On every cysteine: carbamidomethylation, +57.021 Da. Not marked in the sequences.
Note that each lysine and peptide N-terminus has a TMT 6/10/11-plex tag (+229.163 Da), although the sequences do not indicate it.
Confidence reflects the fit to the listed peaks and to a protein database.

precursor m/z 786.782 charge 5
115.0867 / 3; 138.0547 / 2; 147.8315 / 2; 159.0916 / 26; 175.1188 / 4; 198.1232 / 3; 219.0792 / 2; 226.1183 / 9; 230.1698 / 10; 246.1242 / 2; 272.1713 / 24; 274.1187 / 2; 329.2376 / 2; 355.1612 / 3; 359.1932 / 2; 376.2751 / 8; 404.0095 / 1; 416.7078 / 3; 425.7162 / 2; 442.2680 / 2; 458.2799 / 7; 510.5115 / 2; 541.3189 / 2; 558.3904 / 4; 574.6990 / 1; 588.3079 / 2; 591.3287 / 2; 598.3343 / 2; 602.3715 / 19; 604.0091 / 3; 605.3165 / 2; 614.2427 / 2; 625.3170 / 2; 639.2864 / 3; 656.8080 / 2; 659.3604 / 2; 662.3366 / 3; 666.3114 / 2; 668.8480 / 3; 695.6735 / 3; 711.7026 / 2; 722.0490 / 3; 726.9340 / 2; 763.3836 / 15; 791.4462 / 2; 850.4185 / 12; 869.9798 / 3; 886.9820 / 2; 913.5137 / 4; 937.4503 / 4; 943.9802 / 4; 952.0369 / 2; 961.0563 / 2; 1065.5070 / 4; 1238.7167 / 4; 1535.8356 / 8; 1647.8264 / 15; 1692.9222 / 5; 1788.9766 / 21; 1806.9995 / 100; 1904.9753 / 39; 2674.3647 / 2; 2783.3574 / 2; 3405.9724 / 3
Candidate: VEM(ox)GTSSQNDVDMSWIPQETLNQINKAS(ph)PR
Match confidence: almost certain
Other possibilities: nothing close
Mods: oxidation on M3 and phosphorylation on S28; Elemental formula: C157[13C]8H268N43[15N]2O59PS2; Monoisotopic mass: 3928.8742 Da; Backbone bonds with an ion: 12 of 29; Source protein: Translocon-associated protein subunit alpha (SSR1, P43307); Position in protein: 241-270; Species: Homo sapiens; Order not fixed by the main ion series: N9-I16, P17-L21, N22-S28
Fragment assignments: 175.1188 is y1, 272.1713 is y2, 668.8480 is y9 2+, 1904.9753 is y14, 329.2376 is b1, 458.2799 is b2, 605.3165 is b3, 662.3366 is b4, 763.3836 is b5, 850.4185 is b6, 937.4503 is b7, 1065.5070 is b8, 442.2680 is y6-H3PO4 2+, 1238.7167 is y9-H3PO4, 791.4462 is y12-H3PO4 2+, 1806.9995 is y14-H3PO4, 943.9802 is y14-H2O 2+, 541.3189 is b3-CH4SO, 598.3343 is b4-CH4SO, 198.1232 is internal-PQ-CO, 219.0792 is internal-MS, 226.1183 is internal-PQ, 246.1242 is internal-SW-CO, 274.1187 is internal-SW, 355.1612 is internal-PQE, 159.0916 is imm W, 230.1698 is cleaved tag

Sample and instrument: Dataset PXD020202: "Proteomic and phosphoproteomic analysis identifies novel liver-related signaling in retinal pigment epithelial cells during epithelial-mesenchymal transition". The sample comes from Homo sapiens. Recorded for this sample: strain: hiPSC-derived retinal pigment epithelium (from IMR-90 fibroblast iPSCs); material: cells. Proteolysis: trypsin. The instrument in this experiment was Q Exactive. Where isotope peaks gave a fragment's charge, it was converted to its singly charged m/z.